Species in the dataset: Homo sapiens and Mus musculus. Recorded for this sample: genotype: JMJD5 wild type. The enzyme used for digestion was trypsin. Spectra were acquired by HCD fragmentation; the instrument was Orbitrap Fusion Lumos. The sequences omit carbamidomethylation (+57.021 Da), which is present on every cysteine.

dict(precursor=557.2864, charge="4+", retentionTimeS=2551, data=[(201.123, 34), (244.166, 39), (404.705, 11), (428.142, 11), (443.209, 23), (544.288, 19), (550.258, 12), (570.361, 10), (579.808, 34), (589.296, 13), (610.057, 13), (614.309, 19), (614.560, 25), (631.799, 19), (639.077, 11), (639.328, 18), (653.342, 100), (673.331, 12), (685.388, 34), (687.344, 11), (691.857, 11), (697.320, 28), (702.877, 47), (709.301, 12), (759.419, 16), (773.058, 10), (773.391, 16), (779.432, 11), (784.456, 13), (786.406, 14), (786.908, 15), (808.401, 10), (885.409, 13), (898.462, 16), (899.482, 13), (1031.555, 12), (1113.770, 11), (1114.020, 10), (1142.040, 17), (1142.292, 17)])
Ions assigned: 544.288 [y10(2+)]; 579.808 [y11(2+) +A]; 653.342 [y12(2+) +F]; 702.877 [y13(2+) +V]; 759.419 [y14(2+) +L]; 898.462 [y16(2+) +DY]; 709.301 [b5]
Rank 1: IWMDYLVFANNRAAGSRNK (fairly confident, 90%)
Theoretical neutral mass: 2225.1164 Da
Error: +0.0 ppm
Explained intensity: 31%
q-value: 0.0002
Observed mass: 2225.116 Da
Residues whose order the peaks leave open: I1-M3, D4-Y5, N10-K19